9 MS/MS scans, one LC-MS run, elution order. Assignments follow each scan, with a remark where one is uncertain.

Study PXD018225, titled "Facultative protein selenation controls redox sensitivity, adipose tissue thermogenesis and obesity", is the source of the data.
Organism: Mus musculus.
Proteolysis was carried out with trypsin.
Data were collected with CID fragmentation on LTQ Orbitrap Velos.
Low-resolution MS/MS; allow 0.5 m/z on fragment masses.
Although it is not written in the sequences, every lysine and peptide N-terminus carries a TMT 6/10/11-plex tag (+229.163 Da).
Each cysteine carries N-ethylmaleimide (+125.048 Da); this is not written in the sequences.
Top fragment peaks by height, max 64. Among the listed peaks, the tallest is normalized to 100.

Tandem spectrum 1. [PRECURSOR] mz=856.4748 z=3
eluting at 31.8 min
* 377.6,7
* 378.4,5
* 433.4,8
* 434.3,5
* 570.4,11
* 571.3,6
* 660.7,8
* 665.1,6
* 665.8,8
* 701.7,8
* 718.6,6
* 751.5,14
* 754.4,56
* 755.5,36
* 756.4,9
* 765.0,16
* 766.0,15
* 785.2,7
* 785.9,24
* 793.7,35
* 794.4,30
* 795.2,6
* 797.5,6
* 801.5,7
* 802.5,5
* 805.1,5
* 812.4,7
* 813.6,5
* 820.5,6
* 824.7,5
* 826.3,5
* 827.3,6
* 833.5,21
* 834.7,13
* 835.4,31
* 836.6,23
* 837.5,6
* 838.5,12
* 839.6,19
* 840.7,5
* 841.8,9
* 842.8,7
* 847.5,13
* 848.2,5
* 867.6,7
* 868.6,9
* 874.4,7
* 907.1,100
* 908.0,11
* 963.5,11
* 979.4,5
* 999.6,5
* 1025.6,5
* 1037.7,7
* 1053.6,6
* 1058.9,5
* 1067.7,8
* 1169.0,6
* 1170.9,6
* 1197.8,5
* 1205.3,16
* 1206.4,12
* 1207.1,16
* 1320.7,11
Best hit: ESAKPCEAEGILPSHGK with an M+2 precursor [confident]
Explained peaks:
* 377.6,7 "?"
* 378.4,5 "?"
* 433.4,8 "y2"
* 434.3,5 "?"
* 570.4,11 "y3"
* 571.3,6 "?"
* 660.7,8 "?"
* 665.1,6 "b7(2+)"
* 665.8,8 "?"
* 701.7,8 "?"
* 718.6,6 "?"
* 751.5,14 "?"
* 754.4,56 "y5"
* 755.5,36 "?"
* 756.4,9 "?"
* 765.0,16 "b9(2+)"
* 766.0,15 "?"
* 785.2,7 "?"
* 785.9,24 "?"
* 793.7,35 "b10(2+)"
* 794.4,30 "?"
* 795.2,6 "?"
* 797.5,6 "?"
* 801.5,7 "?"
* 802.5,5 "?"
* 805.1,5 "?"
* 812.4,7 "?"
* 813.6,5 "?"
* 820.5,6 "?"
* 824.7,5 "?"
* 826.3,5 "?"
* 827.3,6 "?"
* 833.5,21 "?"
* 834.7,13 "?"
* 835.4,31 "?"
* 836.6,23 "?"
* 837.5,6 "?"
* 838.5,12 "?"
* 839.6,19 "?"
* 840.7,5 "?"
* 841.8,9 "?"
* 842.8,7 "?"
* 847.5,13 "?"
* 848.2,5 "?"
* 867.6,7 "y6"
* 868.6,9 "?"
* 874.4,7 "b4"
* 907.1,100 "?"
* 908.0,11 "?"
* 963.5,11 "y7-17"
* 979.4,5 "?"
* 999.6,5 "?"
* 1025.6,5 "?"
* 1037.7,7 "y8"
* 1053.6,6 "?"
* 1058.9,5 "?"
* 1067.7,8 "?"
* 1169.0,6 "?"
* 1170.9,6 "?"
* 1197.8,5 "?"
* 1205.3,16 "?"
* 1206.4,12 "?"
* 1207.1,16 "?"
* 1320.7,11 "?"

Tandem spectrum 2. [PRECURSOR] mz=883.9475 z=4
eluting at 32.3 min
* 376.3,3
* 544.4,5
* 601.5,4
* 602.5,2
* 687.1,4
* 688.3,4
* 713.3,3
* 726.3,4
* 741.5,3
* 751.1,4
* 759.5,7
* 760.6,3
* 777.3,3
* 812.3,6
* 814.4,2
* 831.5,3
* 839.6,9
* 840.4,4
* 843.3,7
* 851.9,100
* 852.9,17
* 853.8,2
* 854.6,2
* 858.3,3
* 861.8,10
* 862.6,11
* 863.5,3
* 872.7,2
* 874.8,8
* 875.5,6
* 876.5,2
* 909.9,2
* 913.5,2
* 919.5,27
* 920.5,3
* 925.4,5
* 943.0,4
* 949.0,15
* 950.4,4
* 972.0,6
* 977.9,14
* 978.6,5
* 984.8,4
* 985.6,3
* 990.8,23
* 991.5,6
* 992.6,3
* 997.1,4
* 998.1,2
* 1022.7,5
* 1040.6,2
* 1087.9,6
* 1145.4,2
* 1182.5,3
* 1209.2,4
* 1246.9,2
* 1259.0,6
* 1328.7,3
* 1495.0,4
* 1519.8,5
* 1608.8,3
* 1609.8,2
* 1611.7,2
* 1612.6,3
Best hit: GTGGNQREDEVQAGDTTVEDQVGTVASGPAK with an M+1 precursor [unlikely]; or GTGGN[Deamidated]QREDEVQAGDTTVEDQVGTVASGPAK [unlikely]; or GTGGNQREDEVQ[Deamidated]AGDTTVEDQVGTVASGPAK [unlikely]; or GTGGNQ[Deamidated]REDEVQAGDTTVEDQVGTVASGPAK [unlikely]
Explained peaks, assuming the first:
* 376.3,3 "y1"
* 544.4,5 "y3"
* 601.5,4 "y4"
* 602.5,2 "y4+i"
* 687.1,4 "?"
* 688.3,4 "y5"
* 713.3,3 "?"
* 726.3,4 "b6-18"
* 741.5,3 "y6-18"
* 751.1,4 "?"
* 759.5,7 "y6"
* 760.6,3 "y6+i"
* 777.3,3 "?"
* 812.3,6 "?"
* 814.4,2 "?"
* 831.5,3 "?"
* 839.6,9 "?"
* 840.4,4 "?"
* 843.3,7 "?"
* 851.9,100 "?"
* 852.9,17 "?"
* 853.8,2 "?"
* 854.6,2 "?"
* 858.3,3 "?"
* 861.8,10 "?"
* 862.6,11 "?"
* 863.5,3 "?"
* 872.7,2 "?"
* 874.8,8 "?"
* 875.5,6 "?"
* 876.5,2 "?"
* 909.9,2 "?"
* 913.5,2 "?"
* 919.5,27 "?"
* 920.5,3 "?"
* 925.4,5 "?"
* 943.0,4 "?"
* 949.0,15 "?"
* 950.4,4 "?"
* 972.0,6 "?"
* 977.9,14 "?"
* 978.6,5 "?"
* 984.8,4 "?"
* 985.6,3 "?"
* 990.8,23 "?"
* 991.5,6 "?"
* 992.6,3 "?"
* 997.1,4 "?"
* 998.1,2 "?"
* 1022.7,5 "?"
* 1040.6,2 "?"
* 1087.9,6 "?"
* 1145.4,2 "?"
* 1182.5,3 "?"
* 1209.2,4 "b21(2+)"
* 1246.9,2 "?"
* 1259.0,6 "?"
* 1328.7,3 "?"
* 1495.0,4 "b28(2+)"
* 1519.8,5 "?"
* 1608.8,3 "?"
* 1609.8,2 "?"
* 1611.7,2 "b14-17"
* 1612.6,3 "?"

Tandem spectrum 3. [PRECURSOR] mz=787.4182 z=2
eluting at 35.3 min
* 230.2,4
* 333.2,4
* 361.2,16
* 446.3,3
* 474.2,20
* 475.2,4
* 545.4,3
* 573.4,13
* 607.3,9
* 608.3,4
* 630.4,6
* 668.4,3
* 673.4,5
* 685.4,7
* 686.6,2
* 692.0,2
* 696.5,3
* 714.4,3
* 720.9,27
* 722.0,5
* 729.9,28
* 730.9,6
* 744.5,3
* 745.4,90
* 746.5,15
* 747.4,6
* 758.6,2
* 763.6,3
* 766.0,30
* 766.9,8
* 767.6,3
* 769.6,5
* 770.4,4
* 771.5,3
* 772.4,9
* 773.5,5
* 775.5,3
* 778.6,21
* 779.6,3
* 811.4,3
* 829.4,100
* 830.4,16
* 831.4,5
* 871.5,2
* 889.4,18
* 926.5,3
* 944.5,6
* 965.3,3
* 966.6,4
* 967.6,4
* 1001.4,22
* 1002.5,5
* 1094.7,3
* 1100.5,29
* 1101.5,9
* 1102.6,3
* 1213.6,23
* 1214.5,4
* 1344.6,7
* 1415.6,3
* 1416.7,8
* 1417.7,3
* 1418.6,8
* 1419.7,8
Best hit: MIVGN[Deamidated]GSPNLARD [confident]
Explained peaks:
* 230.2,4 "?"
* 333.2,4 "a1"
* 361.2,16 "b1 or y3"
* 446.3,3 "a2"
* 474.2,20 "y4 or b2"
* 475.2,4 "?"
* 545.4,3 "a3"
* 573.4,13 "b3"
* 607.3,9 "y12(2+)"
* 608.3,4 "?"
* 630.4,6 "b4"
* 668.4,3 "y6-17"
* 673.4,5 "?"
* 685.4,7 "y6"
* 686.6,2 "?"
* 692.0,2 "?"
* 696.5,3 "?"
* 714.4,3 "?"
* 720.9,27 "b12(2+)"
* 722.0,5 "?"
* 729.9,28 "?"
* 730.9,6 "?"
* 744.5,3 "?"
* 745.4,90 "b5"
* 746.5,15 "b5+i"
* 747.4,6 "?"
* 758.6,2 "?"
* 763.6,3 "?"
* 766.0,30 "?"
* 766.9,8 "?"
* 767.6,3 "?"
* 769.6,5 "?"
* 770.4,4 "?"
* 771.5,3 "?"
* 772.4,9 "y7"
* 773.5,5 "y7+i"
* 775.5,3 "?"
* 778.6,21 "precursor-18(2+)"
* 779.6,3 "?"
* 811.4,3 "y8-18"
* 829.4,100 "y8"
* 830.4,16 "y8+i"
* 831.4,5 "?"
* 871.5,2 "b7-18"
* 889.4,18 "b7"
* 926.5,3 "y9-18"
* 944.5,6 "y9"
* 965.3,3 "?"
* 966.6,4 "?"
* 967.6,4 "?"
* 1001.4,22 "y10"
* 1002.5,5 "y10+i"
* 1094.7,3 "?"
* 1100.5,29 "y11 or b9"
* 1101.5,9 "?"
* 1102.6,3 "?"
* 1213.6,23 "y12"
* 1214.5,4 "y12+i"
* 1344.6,7 "?"
* 1415.6,3 "?"
* 1416.7,8 "?"
* 1417.7,3 "?"
* 1418.6,8 "?"
* 1419.7,8 "?"

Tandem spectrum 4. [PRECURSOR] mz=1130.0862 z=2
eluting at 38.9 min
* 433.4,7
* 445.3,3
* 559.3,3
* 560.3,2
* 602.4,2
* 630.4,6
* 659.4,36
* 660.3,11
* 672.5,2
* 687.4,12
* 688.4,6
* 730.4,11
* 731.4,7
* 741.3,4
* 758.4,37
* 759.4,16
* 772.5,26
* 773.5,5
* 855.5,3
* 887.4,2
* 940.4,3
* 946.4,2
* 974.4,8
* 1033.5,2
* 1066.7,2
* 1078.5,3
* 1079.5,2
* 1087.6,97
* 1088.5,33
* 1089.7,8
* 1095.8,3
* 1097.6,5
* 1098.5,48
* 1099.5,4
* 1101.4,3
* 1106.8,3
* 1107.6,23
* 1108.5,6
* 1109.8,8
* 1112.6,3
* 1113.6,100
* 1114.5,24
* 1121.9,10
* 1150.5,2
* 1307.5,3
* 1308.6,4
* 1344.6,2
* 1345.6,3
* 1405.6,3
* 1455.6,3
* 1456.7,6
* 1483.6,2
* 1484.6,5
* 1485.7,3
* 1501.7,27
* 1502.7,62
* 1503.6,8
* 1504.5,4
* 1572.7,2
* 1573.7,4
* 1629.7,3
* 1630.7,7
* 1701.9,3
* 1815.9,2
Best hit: NTNAGAPPGT[Formyl]AYQSPLSLSR [unlikely]; or NTNAGAPPGTAYQS[Formyl]PLSLSR [unlikely]
Explained peaks, assuming the first:
* 433.4,7 "?"
* 445.3,3 "b2"
* 559.3,3 "b3"
* 560.3,2 "?"
* 602.4,2 "a4"
* 630.4,6 "b4"
* 659.4,36 "a5"
* 660.3,11 "?"
* 672.5,2 "y6"
* 687.4,12 "b5"
* 688.4,6 "b5+i"
* 730.4,11 "a6"
* 731.4,7 "?"
* 741.3,4 "b6-17"
* 758.4,37 "b6"
* 759.4,16 "y7"
* 772.5,26 "?"
* 773.5,5 "?"
* 855.5,3 "b7"
* 887.4,2 "y8"
* 940.4,3 "?"
* 946.4,2 "?"
* 974.4,8 "?"
* 1033.5,2 "y9-17"
* 1066.7,2 "?"
* 1078.5,3 "?"
* 1079.5,2 "?"
* 1087.6,97 "?"
* 1088.5,33 "?"
* 1089.7,8 "?"
* 1095.8,3 "?"
* 1097.6,5 "?"
* 1098.5,48 "?"
* 1099.5,4 "?"
* 1101.4,3 "?"
* 1106.8,3 "?"
* 1107.6,23 "?"
* 1108.5,6 "?"
* 1109.8,8 "?"
* 1112.6,3 "?"
* 1113.6,100 "?"
* 1114.5,24 "?"
* 1121.9,10 "precursor-17(2+)"
* 1150.5,2 "?"
* 1307.5,3 "y12"
* 1308.6,4 "?"
* 1344.6,2 "?"
* 1345.6,3 "?"
* 1405.6,3 "?"
* 1455.6,3 "?"
* 1456.7,6 "?"
* 1483.6,2 "?"
* 1484.6,5 "?"
* 1485.7,3 "?"
* 1501.7,27 "y14"
* 1502.7,62 "?"
* 1503.6,8 "?"
* 1504.5,4 "?"
* 1572.7,2 "y15"
* 1573.7,4 "?"
* 1629.7,3 "y16"
* 1630.7,7 "?"
* 1701.9,3 "?"
* 1815.9,2 "?"

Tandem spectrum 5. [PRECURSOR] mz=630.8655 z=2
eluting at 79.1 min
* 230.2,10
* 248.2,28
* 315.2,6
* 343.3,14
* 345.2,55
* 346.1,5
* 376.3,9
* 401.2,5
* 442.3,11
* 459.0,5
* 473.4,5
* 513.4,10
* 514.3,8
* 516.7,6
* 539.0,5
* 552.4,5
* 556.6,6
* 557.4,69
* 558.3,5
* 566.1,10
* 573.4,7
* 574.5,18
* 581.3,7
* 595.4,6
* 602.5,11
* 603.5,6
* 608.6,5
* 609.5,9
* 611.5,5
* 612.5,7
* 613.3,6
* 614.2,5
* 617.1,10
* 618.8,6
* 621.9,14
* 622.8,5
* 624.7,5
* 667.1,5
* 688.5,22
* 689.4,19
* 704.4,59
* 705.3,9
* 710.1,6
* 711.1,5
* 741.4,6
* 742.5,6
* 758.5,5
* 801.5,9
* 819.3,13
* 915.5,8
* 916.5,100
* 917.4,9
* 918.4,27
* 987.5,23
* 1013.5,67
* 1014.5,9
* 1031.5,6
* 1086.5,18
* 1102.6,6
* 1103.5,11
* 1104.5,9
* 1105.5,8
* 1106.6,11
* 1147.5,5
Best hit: LVN[Deamidated]MLDAVR [confident]
Explained peaks:
* 230.2,10 "?"
* 248.2,28 "?"
* 315.2,6 "a1"
* 343.3,14 "b1"
* 345.2,55 "y3"
* 346.1,5 "?"
* 376.3,9 "?"
* 401.2,5 "?"
* 442.3,11 "b2"
* 459.0,5 "?"
* 473.4,5 "?"
* 513.4,10 "?"
* 514.3,8 "?"
* 516.7,6 "?"
* 539.0,5 "?"
* 552.4,5 "?"
* 556.6,6 "?"
* 557.4,69 "b3"
* 558.3,5 "b3+i"
* 566.1,10 "?"
* 573.4,7 "y5"
* 574.5,18 "?"
* 581.3,7 "?"
* 595.4,6 "?"
* 602.5,11 "?"
* 603.5,6 "?"
* 608.6,5 "?"
* 609.5,9 "?"
* 611.5,5 "?"
* 612.5,7 "?"
* 613.3,6 "?"
* 614.2,5 "?"
* 617.1,10 "?"
* 618.8,6 "?"
* 621.9,14 "precursor-18(2+)"
* 622.8,5 "?"
* 624.7,5 "?"
* 667.1,5 "?"
* 688.5,22 "b4"
* 689.4,19 "?"
* 704.4,59 "y6"
* 705.3,9 "y6+i"
* 710.1,6 "?"
* 711.1,5 "?"
* 741.4,6 "?"
* 742.5,6 "?"
* 758.5,5 "?"
* 801.5,9 "b5"
* 819.3,13 "y7"
* 915.5,8 "?"
* 916.5,100 "b6"
* 917.4,9 "b6+i"
* 918.4,27 "y8"
* 987.5,23 "b7"
* 1013.5,67 "?"
* 1014.5,9 "?"
* 1031.5,6 "?"
* 1086.5,18 "b8"
* 1102.6,6 "?"
* 1103.5,11 "?"
* 1104.5,9 "?"
* 1105.5,8 "?"
* 1106.6,11 "?"
* 1147.5,5 "?"

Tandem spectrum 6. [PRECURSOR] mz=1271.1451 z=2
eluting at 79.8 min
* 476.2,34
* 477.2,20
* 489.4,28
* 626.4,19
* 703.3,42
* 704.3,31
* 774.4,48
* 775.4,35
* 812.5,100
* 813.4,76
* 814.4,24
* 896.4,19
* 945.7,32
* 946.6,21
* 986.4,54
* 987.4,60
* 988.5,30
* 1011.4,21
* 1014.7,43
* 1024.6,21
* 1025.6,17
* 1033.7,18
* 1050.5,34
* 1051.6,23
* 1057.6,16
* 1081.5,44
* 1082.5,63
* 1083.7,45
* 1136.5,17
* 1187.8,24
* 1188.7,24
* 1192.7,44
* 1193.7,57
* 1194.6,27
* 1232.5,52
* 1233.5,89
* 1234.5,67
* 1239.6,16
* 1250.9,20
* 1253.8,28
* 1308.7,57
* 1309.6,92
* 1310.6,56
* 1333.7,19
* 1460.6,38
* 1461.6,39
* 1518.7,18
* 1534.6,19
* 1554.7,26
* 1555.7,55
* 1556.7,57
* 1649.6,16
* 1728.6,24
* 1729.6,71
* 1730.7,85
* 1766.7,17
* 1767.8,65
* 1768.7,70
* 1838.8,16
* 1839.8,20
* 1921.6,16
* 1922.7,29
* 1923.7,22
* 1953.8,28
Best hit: MDINAPDMDVQGPDWHLK with an M+1 precursor [probable]; or MDINAPDMDVQ[Deamidated]GPDWHLK [unlikely]
Explained peaks, assuming the first:
* 476.2,34 "b2"
* 477.2,20 "?"
* 489.4,28 "y2"
* 626.4,19 "y3"
* 703.3,42 "b4"
* 704.3,31 "?"
* 774.4,48 "b5"
* 775.4,35 "?"
* 812.5,100 "y4"
* 813.4,76 "?"
* 814.4,24 "?"
* 896.4,19 "?"
* 945.7,32 "?"
* 946.6,21 "?"
* 986.4,54 "b7"
* 987.4,60 "?"
* 988.5,30 "?"
* 1011.4,21 "?"
* 1014.7,43 "?"
* 1024.6,21 "y6"
* 1025.6,17 "y6+i"
* 1033.7,18 "?"
* 1050.5,34 "?"
* 1051.6,23 "?"
* 1057.6,16 "?"
* 1081.5,44 "y7"
* 1082.5,63 "?"
* 1083.7,45 "?"
* 1136.5,17 "?"
* 1187.8,24 "?"
* 1188.7,24 "?"
* 1192.7,44 "?"
* 1193.7,57 "?"
* 1194.6,27 "?"
* 1232.5,52 "b9"
* 1233.5,89 "?"
* 1234.5,67 "?"
* 1239.6,16 "?"
* 1250.9,20 "?"
* 1253.8,28 "?"
* 1308.7,57 "y9"
* 1309.6,92 "?"
* 1310.6,56 "?"
* 1333.7,19 "?"
* 1460.6,38 "?"
* 1461.6,39 "?"
* 1518.7,18 "?"
* 1534.6,19 "?"
* 1554.7,26 "y11"
* 1555.7,55 "?"
* 1556.7,57 "?"
* 1649.6,16 "?"
* 1728.6,24 "b14"
* 1729.6,71 "?"
* 1730.7,85 "?"
* 1766.7,17 "?"
* 1767.8,65 "?"
* 1768.7,70 "?"
* 1838.8,16 "?"
* 1839.8,20 "?"
* 1921.6,16 "?"
* 1922.7,29 "?"
* 1923.7,22 "?"
* 1953.8,28 "?"

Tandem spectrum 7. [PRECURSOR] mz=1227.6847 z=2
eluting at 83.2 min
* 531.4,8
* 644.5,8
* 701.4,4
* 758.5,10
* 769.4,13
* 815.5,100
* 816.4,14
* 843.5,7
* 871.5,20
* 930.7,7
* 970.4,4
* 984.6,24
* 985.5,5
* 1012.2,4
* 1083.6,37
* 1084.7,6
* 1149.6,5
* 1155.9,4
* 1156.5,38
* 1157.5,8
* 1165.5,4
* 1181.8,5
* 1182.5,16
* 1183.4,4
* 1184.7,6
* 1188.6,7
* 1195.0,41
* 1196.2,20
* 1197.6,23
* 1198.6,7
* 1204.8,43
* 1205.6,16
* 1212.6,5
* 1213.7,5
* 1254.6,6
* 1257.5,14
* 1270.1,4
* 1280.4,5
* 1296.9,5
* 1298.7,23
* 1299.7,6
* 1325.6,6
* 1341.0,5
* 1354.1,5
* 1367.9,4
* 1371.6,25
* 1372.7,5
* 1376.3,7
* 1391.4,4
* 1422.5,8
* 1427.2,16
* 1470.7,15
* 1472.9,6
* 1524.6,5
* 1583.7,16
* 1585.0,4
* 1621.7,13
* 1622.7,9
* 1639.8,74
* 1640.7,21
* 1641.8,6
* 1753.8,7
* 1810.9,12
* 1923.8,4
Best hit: ATEIGGILVNTPEDPNLS[Formyl]K [probable]
Explained peaks:
* 531.4,8 "b3"
* 644.5,8 "b4"
* 701.4,4 "?"
* 758.5,10 "b6"
* 769.4,13 "?"
* 815.5,100 "y5"
* 816.4,14 "y5+i"
* 843.5,7 "a7"
* 871.5,20 "b7"
* 930.7,7 "?"
* 970.4,4 "?"
* 984.6,24 "b8"
* 985.5,5 "b8+i"
* 1012.2,4 "?"
* 1083.6,37 "b9"
* 1084.7,6 "b9+i"
* 1149.6,5 "?"
* 1155.9,4 "?"
* 1156.5,38 "y8"
* 1157.5,8 "y8+i"
* 1165.5,4 "?"
* 1181.8,5 "?"
* 1182.5,16 "?"
* 1183.4,4 "?"
* 1184.7,6 "?"
* 1188.6,7 "?"
* 1195.0,41 "?"
* 1196.2,20 "?"
* 1197.6,23 "b10"
* 1198.6,7 "b10+i"
* 1204.8,43 "?"
* 1205.6,16 "?"
* 1212.6,5 "?"
* 1213.7,5 "?"
* 1254.6,6 "?"
* 1257.5,14 "y9"
* 1270.1,4 "?"
* 1280.4,5 "?"
* 1296.9,5 "?"
* 1298.7,23 "b11"
* 1299.7,6 "b11+i"
* 1325.6,6 "?"
* 1341.0,5 "?"
* 1354.1,5 "?"
* 1367.9,4 "?"
* 1371.6,25 "y10"
* 1372.7,5 "y10+i"
* 1376.3,7 "?"
* 1391.4,4 "?"
* 1422.5,8 "?"
* 1427.2,16 "?"
* 1470.7,15 "y11"
* 1472.9,6 "?"
* 1524.6,5 "b13"
* 1583.7,16 "y12"
* 1585.0,4 "?"
* 1621.7,13 "b14-18"
* 1622.7,9 "?"
* 1639.8,74 "b14"
* 1640.7,21 "b14+i"
* 1641.8,6 "?"
* 1753.8,7 "y14"
* 1810.9,12 "y15"
* 1923.8,4 "?"

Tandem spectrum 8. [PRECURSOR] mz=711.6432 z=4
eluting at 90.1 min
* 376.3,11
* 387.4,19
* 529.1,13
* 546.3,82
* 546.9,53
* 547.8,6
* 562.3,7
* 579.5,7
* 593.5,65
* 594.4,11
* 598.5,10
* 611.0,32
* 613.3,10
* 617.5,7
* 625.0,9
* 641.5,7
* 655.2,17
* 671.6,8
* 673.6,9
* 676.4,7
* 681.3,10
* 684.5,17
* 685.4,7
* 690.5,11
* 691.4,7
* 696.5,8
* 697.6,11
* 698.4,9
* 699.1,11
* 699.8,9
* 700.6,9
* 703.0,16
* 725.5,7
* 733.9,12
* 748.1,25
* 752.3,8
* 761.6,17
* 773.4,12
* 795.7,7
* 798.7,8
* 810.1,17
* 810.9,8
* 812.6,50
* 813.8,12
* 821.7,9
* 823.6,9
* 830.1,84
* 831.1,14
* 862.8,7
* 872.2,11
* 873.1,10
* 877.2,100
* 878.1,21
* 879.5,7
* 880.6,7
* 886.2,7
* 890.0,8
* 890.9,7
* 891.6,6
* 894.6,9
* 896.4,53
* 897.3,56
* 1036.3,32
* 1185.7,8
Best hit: not identified

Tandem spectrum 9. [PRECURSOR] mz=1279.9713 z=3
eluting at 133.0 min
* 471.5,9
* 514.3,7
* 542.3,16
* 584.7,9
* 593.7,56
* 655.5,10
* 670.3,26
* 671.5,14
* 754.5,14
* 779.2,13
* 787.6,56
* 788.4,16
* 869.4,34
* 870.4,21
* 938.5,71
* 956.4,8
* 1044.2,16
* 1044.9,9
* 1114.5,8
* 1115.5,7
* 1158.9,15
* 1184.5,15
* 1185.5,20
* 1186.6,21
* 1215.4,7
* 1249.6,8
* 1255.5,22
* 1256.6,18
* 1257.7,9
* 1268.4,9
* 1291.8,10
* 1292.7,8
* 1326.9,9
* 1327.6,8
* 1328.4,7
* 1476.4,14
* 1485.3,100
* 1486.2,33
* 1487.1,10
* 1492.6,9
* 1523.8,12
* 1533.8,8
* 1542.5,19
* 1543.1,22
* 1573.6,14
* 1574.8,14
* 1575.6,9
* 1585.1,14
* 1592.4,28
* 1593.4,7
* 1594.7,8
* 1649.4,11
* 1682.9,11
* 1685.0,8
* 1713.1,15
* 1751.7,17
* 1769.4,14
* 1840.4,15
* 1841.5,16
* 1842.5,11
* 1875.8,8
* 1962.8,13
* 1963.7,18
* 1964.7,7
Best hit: ALGALVDSCAPGLCPDWDSWDASKPVN[Deamidated]NAR [unlikely]; or ALGALVDSCAPGLCPDWDSWDASKPVNN[Deamidated]AR [unlikely]
Explained peaks, assuming the first:
* 471.5,9 "?"
* 514.3,7 "a4"
* 542.3,16 "b4"
* 584.7,9 "?"
* 593.7,56 "y9(2+)"
* 655.5,10 "b5"
* 670.3,26 "?"
* 671.5,14 "?"
* 754.5,14 "b6"
* 779.2,13 "?"
* 787.6,56 "y12(2+)"
* 788.4,16 "?"
* 869.4,34 "b7"
* 870.4,21 "b7+i"
* 938.5,71 "b8-18 or y14(2+)"
* 956.4,8 "b8"
* 1044.2,16 "y16(2+)"
* 1044.9,9 "?"
* 1114.5,8 "?"
* 1115.5,7 "?"
* 1158.9,15 "y17(2+)"
* 1184.5,15 "b9"
* 1185.5,20 "?"
* 1186.6,21 "y9"
* 1215.4,7 "y18(2+)"
* 1249.6,8 "?"
* 1255.5,22 "b10"
* 1256.6,18 "b10+i"
* 1257.7,9 "?"
* 1268.4,9 "?"
* 1291.8,10 "?"
* 1292.7,8 "?"
* 1326.9,9 "?"
* 1327.6,8 "y21(2+)"
* 1328.4,7 "?"
* 1476.4,14 "?"
* 1485.3,100 "y23(2+)"
* 1486.2,33 "?"
* 1487.1,10 "?"
* 1492.6,9 "?"
* 1523.8,12 "?"
* 1533.8,8 "y24-18(2+)"
* 1542.5,19 "?"
* 1543.1,22 "y24(2+)"
* 1573.6,14 "?"
* 1574.8,14 "y12"
* 1575.6,9 "y12+i"
* 1585.1,14 "?"
* 1592.4,28 "y25(2+)"
* 1593.4,7 "?"
* 1594.7,8 "?"
* 1649.4,11 "?"
* 1682.9,11 "?"
* 1685.0,8 "?"
* 1713.1,15 "y28(2+)"
* 1751.7,17 "?"
* 1769.4,14 "y29(2+)"
* 1840.4,15 "?"
* 1841.5,16 "?"
* 1842.5,11 "?"
* 1875.8,8 "y14"
* 1962.8,13 "b16"
* 1963.7,18 "b16+i"
* 1964.7,7 "?"